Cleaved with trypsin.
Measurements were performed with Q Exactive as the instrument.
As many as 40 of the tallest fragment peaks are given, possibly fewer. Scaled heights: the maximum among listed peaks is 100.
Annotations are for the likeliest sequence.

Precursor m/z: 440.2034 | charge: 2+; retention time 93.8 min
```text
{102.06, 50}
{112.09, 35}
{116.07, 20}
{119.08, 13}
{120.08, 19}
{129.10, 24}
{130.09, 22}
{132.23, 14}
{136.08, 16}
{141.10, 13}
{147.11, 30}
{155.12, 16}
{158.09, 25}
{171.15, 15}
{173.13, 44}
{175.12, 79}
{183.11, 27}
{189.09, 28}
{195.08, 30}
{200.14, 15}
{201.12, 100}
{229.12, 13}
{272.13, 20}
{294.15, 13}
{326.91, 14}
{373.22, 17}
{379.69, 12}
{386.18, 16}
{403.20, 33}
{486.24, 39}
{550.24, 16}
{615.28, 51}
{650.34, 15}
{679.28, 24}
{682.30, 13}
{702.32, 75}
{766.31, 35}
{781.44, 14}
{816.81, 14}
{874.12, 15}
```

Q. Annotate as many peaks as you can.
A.
- 175.12: y1
- 403.20: y3
- 550.24: y4
- 679.28: y5
- 766.31: y6
- 201.12: b2
- 158.09: y1-NH3
- 272.13: y2-NH3
- 386.18: y3-NH3
- 486.24: y4-CH4SO
- 615.28: y5-CH4SO
- 702.32: y6-CH4SO
- 183.11: b2-H2O
- 173.13: a2
- 102.06: imm. E
- 112.09: imm. R-NH3

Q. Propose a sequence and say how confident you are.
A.
- LSEM[Oxidation]NNR: near certain